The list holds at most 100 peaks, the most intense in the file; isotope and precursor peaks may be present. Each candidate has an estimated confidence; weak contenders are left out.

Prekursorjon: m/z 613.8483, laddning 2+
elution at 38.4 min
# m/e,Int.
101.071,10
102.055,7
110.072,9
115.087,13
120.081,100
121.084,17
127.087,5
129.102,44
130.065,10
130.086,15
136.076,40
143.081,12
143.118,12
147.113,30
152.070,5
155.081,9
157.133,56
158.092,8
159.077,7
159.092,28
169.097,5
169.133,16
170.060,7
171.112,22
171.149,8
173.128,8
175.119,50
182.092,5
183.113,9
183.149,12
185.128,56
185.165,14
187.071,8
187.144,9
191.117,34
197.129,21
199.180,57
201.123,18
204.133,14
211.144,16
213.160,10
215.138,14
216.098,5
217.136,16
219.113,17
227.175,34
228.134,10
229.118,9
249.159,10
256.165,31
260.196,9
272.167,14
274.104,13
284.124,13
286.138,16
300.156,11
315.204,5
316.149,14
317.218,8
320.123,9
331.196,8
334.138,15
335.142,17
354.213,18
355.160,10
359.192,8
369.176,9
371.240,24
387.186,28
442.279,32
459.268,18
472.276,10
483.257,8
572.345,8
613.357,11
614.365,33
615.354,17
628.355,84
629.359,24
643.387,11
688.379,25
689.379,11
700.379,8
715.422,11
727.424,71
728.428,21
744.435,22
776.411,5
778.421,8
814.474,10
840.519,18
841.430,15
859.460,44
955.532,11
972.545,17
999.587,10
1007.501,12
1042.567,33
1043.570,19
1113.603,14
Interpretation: LASDIVWAPVR (prob. 0.99)
Elemental formula: C57H91N15O15
Monoisotopic mass: 1225.6819 Da
Error: +0.1 ppm
Matched intensity: 33%
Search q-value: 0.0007
Protein: Peptidase A1 domain-containing protein (PCOR1329_LOCUS55500, A0ABN9V7U3)
Ion assignments:
a2 157.133
y1-NH3 158.092
imm W 159.092
y1 175.119
b2 185.128
int(ASD) 274.104
int(SDI) 316.149
y3-NH3 354.213
a4 359.192
b4-H2O 369.176
y3 371.240
b4 387.186
y4 442.279
y5 628.355
y5 M+1 629.359
y6 727.424
y6 M+1 728.428
y8 955.532
y9 1042.567
y9 M+1 1043.570
y10 1113.603

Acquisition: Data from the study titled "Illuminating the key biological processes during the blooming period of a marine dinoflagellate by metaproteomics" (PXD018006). The sample was taken from Prorocentrum donghaiense. Conditions of this sample: material: cells (field phytoplankton); setting: coastal sea, dinoflagellate bloom area; extract: tryptic peptides, high-pH reversed-phase fraction. The enzyme used for digestion was trypsin. The mass spectrometer used was Q Exactive HF, with HCD as the fragmentation method.